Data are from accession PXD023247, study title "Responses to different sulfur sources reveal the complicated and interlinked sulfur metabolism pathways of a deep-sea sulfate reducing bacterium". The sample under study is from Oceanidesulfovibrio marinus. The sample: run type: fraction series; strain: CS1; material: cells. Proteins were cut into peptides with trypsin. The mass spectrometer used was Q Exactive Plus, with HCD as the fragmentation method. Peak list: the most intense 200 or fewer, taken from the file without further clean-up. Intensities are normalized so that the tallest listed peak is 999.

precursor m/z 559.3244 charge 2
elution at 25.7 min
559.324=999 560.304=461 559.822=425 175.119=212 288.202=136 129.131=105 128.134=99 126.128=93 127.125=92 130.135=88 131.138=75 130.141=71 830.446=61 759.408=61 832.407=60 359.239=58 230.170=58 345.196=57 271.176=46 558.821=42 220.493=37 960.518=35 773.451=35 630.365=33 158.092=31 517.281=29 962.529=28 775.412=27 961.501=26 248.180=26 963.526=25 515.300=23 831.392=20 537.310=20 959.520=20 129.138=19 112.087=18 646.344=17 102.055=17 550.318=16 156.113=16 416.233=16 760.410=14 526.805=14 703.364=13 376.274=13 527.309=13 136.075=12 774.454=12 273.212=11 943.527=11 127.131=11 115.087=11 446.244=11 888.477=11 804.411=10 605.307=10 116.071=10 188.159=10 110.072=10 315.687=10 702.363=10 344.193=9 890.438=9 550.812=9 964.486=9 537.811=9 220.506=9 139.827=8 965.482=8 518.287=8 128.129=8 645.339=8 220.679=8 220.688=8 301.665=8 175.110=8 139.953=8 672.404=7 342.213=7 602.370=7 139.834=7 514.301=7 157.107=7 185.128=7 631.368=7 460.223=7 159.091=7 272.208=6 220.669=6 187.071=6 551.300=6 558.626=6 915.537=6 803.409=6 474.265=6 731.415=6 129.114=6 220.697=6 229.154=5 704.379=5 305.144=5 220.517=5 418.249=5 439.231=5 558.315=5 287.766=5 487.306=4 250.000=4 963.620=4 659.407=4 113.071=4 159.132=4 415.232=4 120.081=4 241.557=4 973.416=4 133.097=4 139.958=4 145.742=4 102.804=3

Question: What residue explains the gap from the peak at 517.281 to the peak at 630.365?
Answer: With a residue mass of 113.084, leucine or isoleucine (L/I) matches the gap of 113.084.

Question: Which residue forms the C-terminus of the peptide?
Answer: Arginine, symbol R.

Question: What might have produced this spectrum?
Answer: (tmt)-DTAIEALR, probability 99%

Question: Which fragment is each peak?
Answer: 559.32 is precursor 2+ | 559.82 is precursor 2+ 13C | 175.12 is y1 | 288.20 is y2 | 129.13 is reporter | 128.13 is reporter | 126.13 is reporter | 127.13 is reporter | 130.14 is reporter | 131.14 is reporter | 130.14 is reporter | 830.45 is b6 | 759.41 is b5 | 359.24 is y3 | 230.17 is tag ion | 345.20 is b1 | 271.18 is y2-NH3 | 773.45 is y7 | 630.37 is b4 | 158.09 is y1-NH3 | 517.28 is b3 | 129.14 is reporter | 112.09 is immonium R-NH3 | 102.06 is immonium E | 550.32 is precursor-H2O 2+ | 760.41 is b5 13C | 774.45 is y7 13C | 943.53 is b7 | 127.13 is reporter | 446.24 is b2 | 550.81 is precursor-NH3 2+ | 518.29 is b3 13C | 128.13 is reporter | 672.40 is y6 | 342.21 is y3-NH3 | 602.37 is a4 | 157.11 is y1-H2O | 185.13 is int(AI) | 631.37 is b4 13C | 915.54 is a7 | 731.42 is a5 | 129.11 is immonium R | 418.25 is a2
Probable co-eluting peptide: (tmt)-DAVMGELR, 2+, precursor 560.31. Ions: 416.23 is b2 | 474.27 is y4 | 515.30 is b3 | 605.31 is y5 | 646.34 is b4 | 703.36 is b5 | 704.38 is y6 | 775.41 is y7 | 832.41 is b6